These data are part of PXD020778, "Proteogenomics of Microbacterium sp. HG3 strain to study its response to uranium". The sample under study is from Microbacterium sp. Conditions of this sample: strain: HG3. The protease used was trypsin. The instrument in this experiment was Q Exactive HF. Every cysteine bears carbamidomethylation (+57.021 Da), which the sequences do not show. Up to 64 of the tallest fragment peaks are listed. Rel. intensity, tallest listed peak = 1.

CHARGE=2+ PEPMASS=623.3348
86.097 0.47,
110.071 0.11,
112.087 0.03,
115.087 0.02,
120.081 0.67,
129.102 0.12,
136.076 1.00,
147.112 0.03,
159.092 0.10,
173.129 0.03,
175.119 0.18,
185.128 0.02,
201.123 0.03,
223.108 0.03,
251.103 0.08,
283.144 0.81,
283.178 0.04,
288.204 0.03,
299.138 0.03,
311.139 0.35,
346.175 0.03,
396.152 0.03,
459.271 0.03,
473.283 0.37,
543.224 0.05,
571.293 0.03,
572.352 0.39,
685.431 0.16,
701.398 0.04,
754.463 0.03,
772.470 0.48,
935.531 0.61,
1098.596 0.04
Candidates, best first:
#1 FYYSIVGAVAR 99%
Monoisotopic mass: 1244.6554 Da | Bond coverage: 7 of 10 | Observed mass: 1244.655 Da | Stretches of unproven order: G7-A10
Annotation: y1 175.12 | y5 473.28 | y6 572.35 | y7 685.43 | y8 772.47 | y9 935.53 | y10 1098.60 | b2 311.14 | y8-18 754.46 | b4-18 543.22 | a2 283.14 | internal SI-28 173.13 | internal SI 201.12 | internal YS-28 223.11 | internal YS 251.10 | immonium L/I 86.10 | immonium R-17 112.09 | immonium F 120.08 | immonium Y 136.08